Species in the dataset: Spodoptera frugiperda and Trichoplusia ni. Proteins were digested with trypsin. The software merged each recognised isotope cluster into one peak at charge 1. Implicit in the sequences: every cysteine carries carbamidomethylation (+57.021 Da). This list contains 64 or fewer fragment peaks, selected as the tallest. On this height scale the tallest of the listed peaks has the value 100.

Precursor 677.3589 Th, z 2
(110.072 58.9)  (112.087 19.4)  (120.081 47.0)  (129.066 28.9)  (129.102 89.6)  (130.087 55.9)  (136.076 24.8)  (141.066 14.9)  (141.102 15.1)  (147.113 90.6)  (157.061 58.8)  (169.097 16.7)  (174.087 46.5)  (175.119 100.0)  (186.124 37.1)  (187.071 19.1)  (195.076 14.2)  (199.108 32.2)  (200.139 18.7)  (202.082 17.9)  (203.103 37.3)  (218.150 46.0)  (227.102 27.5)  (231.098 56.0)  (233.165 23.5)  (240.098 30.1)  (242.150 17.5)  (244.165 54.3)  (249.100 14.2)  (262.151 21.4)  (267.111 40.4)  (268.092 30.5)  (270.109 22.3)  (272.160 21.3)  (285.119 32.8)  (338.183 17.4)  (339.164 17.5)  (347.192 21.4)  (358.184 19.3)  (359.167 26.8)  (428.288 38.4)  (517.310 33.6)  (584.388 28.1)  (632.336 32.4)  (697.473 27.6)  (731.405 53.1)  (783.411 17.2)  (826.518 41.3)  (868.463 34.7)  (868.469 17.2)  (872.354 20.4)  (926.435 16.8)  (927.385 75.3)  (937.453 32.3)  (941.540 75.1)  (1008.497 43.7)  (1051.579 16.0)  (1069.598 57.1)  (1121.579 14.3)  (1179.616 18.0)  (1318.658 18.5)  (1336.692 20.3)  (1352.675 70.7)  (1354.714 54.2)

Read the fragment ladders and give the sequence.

With m/z 677.3589 and charge 2+, the precursor has a neutral mass of 1352.703 Da.

y fragments, read from the C-terminus, starting with one water and one proton (19.018):
y1 147.113: +128.095 = K
y2 218.150: +71.037 = A
y4 428.288: +210.138 = a gap, perhaps L/I + P
y5 584.388: +156.100 = R
y6 697.473: +113.085 = L/I
y7 826.518: +129.045 = E
y8 941.540: +115.022 = D
y9 1069.598: +128.058 = Q
MH+ minus the last y ion: 284.11 = a gap, perhaps F + H, or H + M(+15.99)

b series read N-terminus first; origin at a proton (1.007):
b1 157.061: +156.054 = Q with the terminal +27.99
b2 285.119: +128.058 = Q
b(n) 926.435: +641.316 = an unresolved gap

Result: (fo)-QQQDELR<gap 210.138>AK, incomplete where a mass is shown. Each L may be isoleucine.

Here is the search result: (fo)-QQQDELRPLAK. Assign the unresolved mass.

PL weighs 210.137, for the gap of 210.138.
The peptide's calculated mass is 1352.705 Da.

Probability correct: 0.85
Annotated peaks: 112.087 [immonium R-NH3]; 129.066 [a(1)]; 129.102 [y(1)-H2O]; 130.087 [y(1)-NH3]; 147.113 [y(1)]; 157.061 [b(1)]; 200.139 [y(2)-H2O]; 218.150 [y(2)]; 267.111 [b(2)-H2O]; 268.092 [b(2)-NH3]; 285.119 [b(2)]; 428.288 [y(4)]; 584.388 [y(5)]; 697.473 [y(6)]; 826.518 [y(7)]; 926.435 [b(7)]; 941.540 [y(8)]; 1069.598 [y(9)]